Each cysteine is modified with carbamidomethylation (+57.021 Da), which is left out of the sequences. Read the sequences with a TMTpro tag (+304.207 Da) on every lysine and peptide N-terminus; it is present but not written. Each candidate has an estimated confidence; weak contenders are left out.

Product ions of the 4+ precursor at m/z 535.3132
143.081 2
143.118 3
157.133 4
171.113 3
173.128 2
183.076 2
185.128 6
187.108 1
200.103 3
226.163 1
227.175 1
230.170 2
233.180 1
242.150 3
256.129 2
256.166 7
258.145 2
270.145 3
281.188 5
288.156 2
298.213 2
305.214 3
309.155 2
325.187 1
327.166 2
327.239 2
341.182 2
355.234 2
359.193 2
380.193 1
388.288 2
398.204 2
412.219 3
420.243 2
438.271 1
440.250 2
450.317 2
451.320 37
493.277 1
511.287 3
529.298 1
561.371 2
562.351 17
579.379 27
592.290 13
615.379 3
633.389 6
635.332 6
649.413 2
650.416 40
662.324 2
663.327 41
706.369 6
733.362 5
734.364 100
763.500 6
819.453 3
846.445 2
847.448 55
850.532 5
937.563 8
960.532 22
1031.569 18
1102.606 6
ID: DDGAAILAAVSSIAQK (almost certain, 99%)
PTMs: only the fixed ones | Formula: C81[13C]14H162N20[15N]4O30 | Theoretical neutral mass: 2137.2240 Da | Precursor error: -0.1 ppm | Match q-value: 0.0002 | Protein: NADH-ubiquinone oxidoreductase 75 kDa subunit, mitochondrial (Ndufs1, Q66HF1) | Protein's organism: Rattus norvegicus | Observed mass: 2137.224 Da | Order taken from the database: D2-G3
Peaks accounted for:
AA internal 143.081
AV-CO internal 143.118
AI-CO internal 157.133
AV internal 171.113
AI internal 185.128
VS internal 187.108
AQ internal 200.103
y1²⁺ 226.163
IL internal 227.175
AAV internal 242.150
AAI internal 256.166
AVS internal 258.145
SSI-H2O internal 270.145
SSI internal 288.156
AIL internal 298.213
whole tag 305.214
LAAV internal 355.234
SSIA internal 359.193
b1 420.243
y1 451.320
y2-H2O 561.371
y2-NH3 562.351
y2 579.379
b3 592.290
y3-NH3 633.389
a4 635.332
y3 650.416
b4 663.327
a5 706.369
b5 734.364
y4 763.500
a6 819.453
b6 847.448
y5 850.532
y6 937.563
b7 960.532
b8 1031.569
b9 1102.606

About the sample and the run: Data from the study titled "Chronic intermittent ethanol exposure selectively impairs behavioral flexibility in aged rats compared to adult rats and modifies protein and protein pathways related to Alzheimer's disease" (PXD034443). The specimen is from Rattus norvegicus. Recorded for this sample: material: hippocampus; time: aged (70 weeks old at start); tmt mix: ethanol gavage and water gavage rats; fraction: 12. Enzymatic digestion was performed using trypsin. Spectrometer: Q Exactive HF.